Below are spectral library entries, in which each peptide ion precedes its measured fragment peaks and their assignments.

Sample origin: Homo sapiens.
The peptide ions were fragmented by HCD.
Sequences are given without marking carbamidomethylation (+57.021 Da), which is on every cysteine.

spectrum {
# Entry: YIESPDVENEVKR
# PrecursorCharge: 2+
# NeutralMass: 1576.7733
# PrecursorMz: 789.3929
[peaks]
m=120.081 h=5
m=129.102 h=7
m=130.086 h=5
m=136.076 h=45 imm(Y)
m=147.113 h=7
m=175.119 h=16 y1
m=199.071 h=4 internal ES-H2O
m=213.087 h=11 internal PD
m=217.082 h=3 internal ES
m=226.083 h=3
m=243.134 h=4 internal IE
m=249.160 h=100 a2
m=277.154 h=36 b2
m=283.104 h=6
m=303.213 h=2 y2
m=312.155 h=4 internal PDV
m=354.177 h=5
m=382.171 h=6
m=388.257 h=2
m=402.283 h=5 y3
m=406.200 h=14 b3
m=493.228 h=5 b4
m=499.321 h=5
m=543.283 h=37 y9++
m=577.790 h=4 y10-H2O++
m=586.801 h=26 y10++
m=642.315 h=12 y11-H2O++
m=645.369 h=15 y5
m=651.321 h=15 y11++
m=774.409 h=20 y6
m=780.385 h=6 precursor-H2O++
m=873.477 h=24 y7
m=988.510 h=12 y8
m=1081.469 h=4
m=1085.558 h=81 y9
m=1172.591 h=42 y10
m=1283.623 h=12 y11-H2O
m=1288.640 h=2
m=1301.635 h=51 y11
m=1316.633 h=4
}
P(correct): 99%